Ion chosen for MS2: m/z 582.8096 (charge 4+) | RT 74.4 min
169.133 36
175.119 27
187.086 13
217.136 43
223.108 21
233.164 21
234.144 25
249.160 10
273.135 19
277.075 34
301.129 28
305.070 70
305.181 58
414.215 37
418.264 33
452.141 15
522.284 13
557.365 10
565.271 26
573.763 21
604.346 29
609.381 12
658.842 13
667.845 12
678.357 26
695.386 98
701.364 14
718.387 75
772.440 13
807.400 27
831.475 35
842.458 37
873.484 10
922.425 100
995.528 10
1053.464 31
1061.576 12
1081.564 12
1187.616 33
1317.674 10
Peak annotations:
234.144 → y2
305.181 → y3
418.264 → y4
604.346 → y5
718.387 → y6
831.475 → y7
1081.564 → y9
609.381 → b6
772.440 → b7
873.484 → b8
1061.576 → b10
667.845 → b12 2+
701.364 → y6-NH3
522.284 → b10-H2O 2+
1317.674 → b12-NH3
658.842 → b12-H2O 2+
414.215 → internal LNW
Best match: AKRPGVYTSTWSYLNWIASK
Probability correct: 99%
Next best: none
Modified residues: none | Formula: C109H162N28O29 | Share of listed intensity explained: 35% | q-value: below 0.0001 | Precursor neutral mass: 2327.209 Da | Order not fixed by the main ion series: A1-V6, S9-T10, S19-K20

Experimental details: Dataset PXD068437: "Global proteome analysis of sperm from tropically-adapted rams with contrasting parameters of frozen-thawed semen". The origin of the sample is Ovis aries. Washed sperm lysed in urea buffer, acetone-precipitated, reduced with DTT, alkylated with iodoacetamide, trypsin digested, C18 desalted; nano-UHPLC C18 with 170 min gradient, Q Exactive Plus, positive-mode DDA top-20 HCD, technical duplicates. Sample conditions: strain: hair sheep. Digested with trypsin. Run on Q Exactive Plus.